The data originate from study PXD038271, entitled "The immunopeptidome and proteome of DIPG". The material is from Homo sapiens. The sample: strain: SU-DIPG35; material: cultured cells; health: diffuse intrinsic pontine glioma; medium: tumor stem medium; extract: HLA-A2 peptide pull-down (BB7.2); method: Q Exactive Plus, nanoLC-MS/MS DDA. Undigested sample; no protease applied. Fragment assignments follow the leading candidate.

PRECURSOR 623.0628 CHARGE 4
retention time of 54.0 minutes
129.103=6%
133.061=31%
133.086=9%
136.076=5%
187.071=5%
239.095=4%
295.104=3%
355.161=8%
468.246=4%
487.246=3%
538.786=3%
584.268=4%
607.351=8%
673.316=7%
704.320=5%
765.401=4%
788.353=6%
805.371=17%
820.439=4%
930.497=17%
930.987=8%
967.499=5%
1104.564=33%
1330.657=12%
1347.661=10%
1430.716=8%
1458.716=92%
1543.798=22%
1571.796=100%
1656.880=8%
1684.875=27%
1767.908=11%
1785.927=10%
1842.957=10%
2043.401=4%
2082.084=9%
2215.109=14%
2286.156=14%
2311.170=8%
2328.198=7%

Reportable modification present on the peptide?
None to report.

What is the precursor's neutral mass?
2488.222 Da. Working: subtract the proton mass 1.00728 from the m/z, then multiply by 4.

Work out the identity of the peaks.
* 133.061 = y1 +N
* 704.320 = y7
* 805.371 = y8 +T
* 820.439 = b7
* 967.499 = b8 +F
* 1104.564 = b9 +H
* 1330.657 = b11 +PE
* 1458.716 = b12 +Q
* 1571.796 = b13 +L
* 1684.875 = b14 +I
* 1785.927 = b15 +T
* 1842.957 = b16 +G
* 2215.109 = b19 +KED
* 2286.156 = b20 +A
* 187.071 = y2-NH3
* 788.353 = y8-NH3
* 1767.908 = b15-H2O
* 2082.084 = b18-H2O
* 1430.716 = a12
* 1543.798 = a13
* 1656.880 = a14
* 355.161 = internal-PEQ
* 468.246 = internal-PEQL
* 136.076 = imm. Y

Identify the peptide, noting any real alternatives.
TGTYRQLFHPEQLITGKEDAAN
Certainty: very strong

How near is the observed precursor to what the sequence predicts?
That is an error of -5.0 ppm, since the calculated m/z is 623.0659.

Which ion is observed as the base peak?
The identity of the m/z 1571.796 peak is b13: the first 13 residues (TGTYRQLFHPEQL), charge 1+.

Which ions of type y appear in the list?
y1, y7 and y8.

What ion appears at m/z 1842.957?
The ion b16 gives the peak at m/z 1842.957; it corresponds to the first 16 residues (TGTYRQLFHPEQLITG), charge 1+.